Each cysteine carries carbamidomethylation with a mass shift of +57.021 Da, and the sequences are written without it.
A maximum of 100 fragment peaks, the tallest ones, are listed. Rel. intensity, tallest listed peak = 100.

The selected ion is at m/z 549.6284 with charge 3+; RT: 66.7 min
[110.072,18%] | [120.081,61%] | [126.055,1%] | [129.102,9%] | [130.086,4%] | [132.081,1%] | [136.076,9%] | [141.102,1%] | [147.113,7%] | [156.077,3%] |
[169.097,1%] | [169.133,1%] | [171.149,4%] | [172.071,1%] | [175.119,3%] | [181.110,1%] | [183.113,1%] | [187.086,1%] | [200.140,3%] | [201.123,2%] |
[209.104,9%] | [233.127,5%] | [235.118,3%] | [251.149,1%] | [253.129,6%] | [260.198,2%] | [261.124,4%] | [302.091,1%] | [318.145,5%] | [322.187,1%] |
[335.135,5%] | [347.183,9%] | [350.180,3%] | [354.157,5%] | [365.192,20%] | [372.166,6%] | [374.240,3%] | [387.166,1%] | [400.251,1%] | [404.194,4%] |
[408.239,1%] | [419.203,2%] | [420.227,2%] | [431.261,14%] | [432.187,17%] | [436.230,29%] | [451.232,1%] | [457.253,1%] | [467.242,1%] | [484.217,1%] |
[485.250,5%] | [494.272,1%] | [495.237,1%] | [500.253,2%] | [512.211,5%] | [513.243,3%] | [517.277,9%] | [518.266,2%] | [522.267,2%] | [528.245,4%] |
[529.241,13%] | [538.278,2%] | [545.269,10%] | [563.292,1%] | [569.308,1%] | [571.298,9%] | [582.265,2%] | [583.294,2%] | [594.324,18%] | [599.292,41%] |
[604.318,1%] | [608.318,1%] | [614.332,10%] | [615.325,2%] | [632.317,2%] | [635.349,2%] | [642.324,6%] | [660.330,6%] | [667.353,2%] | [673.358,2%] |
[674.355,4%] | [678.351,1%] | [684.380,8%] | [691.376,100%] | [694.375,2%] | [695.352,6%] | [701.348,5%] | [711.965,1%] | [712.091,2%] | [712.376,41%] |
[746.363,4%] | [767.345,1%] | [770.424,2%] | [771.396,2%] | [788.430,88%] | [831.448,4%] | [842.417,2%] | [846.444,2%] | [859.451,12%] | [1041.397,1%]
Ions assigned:
147.113  y1+ +K
260.198  y2+ +I
374.240  y3+ +N
431.261  y4+ +G
594.324  y5+ +Y
691.376  y6+ +P
788.430  y7+ +P
365.192  b3+ +NLH
436.230  b4+ +A
599.292  b5+ +Y
712.376  b6+ +L
859.451  b7+ +F
129.102  y1-H2O+
130.086  y1-NH3+
674.355  y6-NH3+
771.396  y7-NH3+
347.183  b3-H2O+
419.203  b4-NH3+
582.265  b5-NH3+
695.352  b6-NH3+
842.417  b7-NH3+
200.140  a2+
571.298  a5+
684.380  a6+
831.448  a7+
172.071  int GN
181.110  int HA-CO
209.104  int HA
233.127  int PY-CO
251.149  int LH
261.124  int PY
318.145  int PYG
322.187  int LHA
335.135  int YGN
372.166  int HAY
432.187  int PYGN
485.250  int LHAY
529.241  int PPYGN
545.269  int PYGNI
642.324  int PPYGNI
110.072  Imm-H
120.081  Imm-F
136.076  Imm-Y
Potential peptides:
1) NLHAYLFPPYGNIK (99%)
PTMs: none; Molecular formula: C80H115N19O19; Calculated monoisotopic mass: 1645.8617 Da; Precursor mass error: +1.0 ppm; Explained intensity: 82%; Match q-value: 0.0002; Protein match: Apolipophorins (LOC408961, A0A7M7SQ18); Species: Apis mellifera

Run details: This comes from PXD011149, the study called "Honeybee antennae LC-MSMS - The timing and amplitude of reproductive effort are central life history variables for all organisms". The sample was taken from Apis mellifera. Cleaved with trypsin. MS/MS acquired on Q Exactive.